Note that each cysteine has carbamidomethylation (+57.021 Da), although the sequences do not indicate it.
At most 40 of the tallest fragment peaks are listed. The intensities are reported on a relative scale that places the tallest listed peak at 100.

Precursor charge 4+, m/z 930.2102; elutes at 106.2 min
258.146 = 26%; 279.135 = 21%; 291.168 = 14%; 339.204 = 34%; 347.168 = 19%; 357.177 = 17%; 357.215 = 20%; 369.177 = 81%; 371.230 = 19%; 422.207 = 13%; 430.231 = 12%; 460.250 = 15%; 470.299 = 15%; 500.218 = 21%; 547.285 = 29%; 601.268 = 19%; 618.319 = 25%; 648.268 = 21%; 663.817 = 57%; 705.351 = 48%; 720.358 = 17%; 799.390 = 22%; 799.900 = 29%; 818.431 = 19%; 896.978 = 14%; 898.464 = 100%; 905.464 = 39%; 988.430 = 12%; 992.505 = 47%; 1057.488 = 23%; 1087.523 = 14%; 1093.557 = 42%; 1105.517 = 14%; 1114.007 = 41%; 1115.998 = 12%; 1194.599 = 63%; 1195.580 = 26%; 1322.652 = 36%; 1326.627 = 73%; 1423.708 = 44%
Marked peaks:
898.464 y_17^2+
1194.599 y_12
705.351 y_7
992.505 y_10
1423.708 y_14
1093.557 y_11
1114.007 y_20^2+
905.464 y_9
1322.652 y_13
547.285 y_5
258.146 int SLG
618.319 y_6
347.168 y_3
818.431 y_8
357.177 int DIQ
460.250 y_4
1105.517 y_20-NH3^2+
Rank 1: QFLGLLLLCFQGTRCDIQMTQTTSSLSASLGDR (probable, 90%)
Chemical formula: C158H261N45O52S3; Cleavages seen: 14 of 32; Observed mass: 3716.812 Da; Termini: one end was not made by the enzyme; Order not fixed by the main ion series: Q1-T13, R14-D16, I17-M19, G31-R33

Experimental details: Protease for the digest: trypsin. Spectra were acquired by HCD fragmentation; the instrument was Q Exactive HF.